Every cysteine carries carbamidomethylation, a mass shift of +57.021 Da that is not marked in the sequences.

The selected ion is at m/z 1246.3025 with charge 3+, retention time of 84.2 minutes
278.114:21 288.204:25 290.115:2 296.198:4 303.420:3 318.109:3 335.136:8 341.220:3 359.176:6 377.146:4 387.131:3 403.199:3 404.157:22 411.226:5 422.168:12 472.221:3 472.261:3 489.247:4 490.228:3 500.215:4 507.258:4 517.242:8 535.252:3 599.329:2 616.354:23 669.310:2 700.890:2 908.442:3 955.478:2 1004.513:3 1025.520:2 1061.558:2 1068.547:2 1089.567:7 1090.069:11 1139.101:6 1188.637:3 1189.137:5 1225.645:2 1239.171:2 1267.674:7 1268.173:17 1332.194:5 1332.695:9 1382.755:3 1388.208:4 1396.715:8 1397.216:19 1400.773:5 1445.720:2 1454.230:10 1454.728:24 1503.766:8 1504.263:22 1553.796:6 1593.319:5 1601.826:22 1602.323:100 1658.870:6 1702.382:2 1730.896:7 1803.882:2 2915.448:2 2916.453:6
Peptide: NYGSLPVVDEEGTVVGIVTEYDLLQAMIDGRDLR (confidence 99%)
Mods: none
Elemental formula: C163H262N42O56S
Precursor mass error: +5.1 ppm
Intensity explained: 65%
Bonds covered: 17 of 33
Protein match: CBS domain-containing protein (NITINOP_0566, A0A0S4KT14)
Residues: 46-79
Protein's organism: Candidatus Nitrospira
Assignments: {"288.204": "y2", "1454.728": "y26^2+ isotope", "616.354": "y5", "404.157": "b4-H2O", "1601.826": "y29^2+", "1504.263": "y27^2+ isotope", "278.114": "b2", "1397.216": "y25^2+ isotope", "1268.173": "y23^2+ isotope", "422.168": "b4", "1090.069": "y19^2+ isotope", "1454.230": "y26^2+", "1332.695": "y24^2+ isotope", "517.242": "b5-H2O", "1503.766": "y27^2+", "335.136": "b3", "1396.715": "y25^2+", "1267.674": "y23^2+", "1089.567": "y19^2+", "1139.101": "y20^2+", "1189.137": "y21^2+ isotope", "1400.773": "y12", "1593.319": "y29-NH3^2+", "411.226": "int PVVD", "1332.194": "y24^2+", "1388.208": "y25-NH3^2+", "296.198": "int PVV", "507.258": "a5", "1188.637": "y21^2+", "535.252": "b5", "1382.755": "y12-H2O", "318.109": "b3-NH3", "1004.513": "y17^2+", "1239.171": "y22^2+", "700.890": "y12^2+", "669.310": "int PVVDEE", "1445.720": "y26-NH3^2+", "599.329": "y5-NH3"}

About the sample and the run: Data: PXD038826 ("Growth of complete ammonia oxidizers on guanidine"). Derived from Candidatus Nitrospira inopinata. The peptides come from proteins digested with trypsin. Recorded with HCD fragmentation (instrument: Q Exactive HF).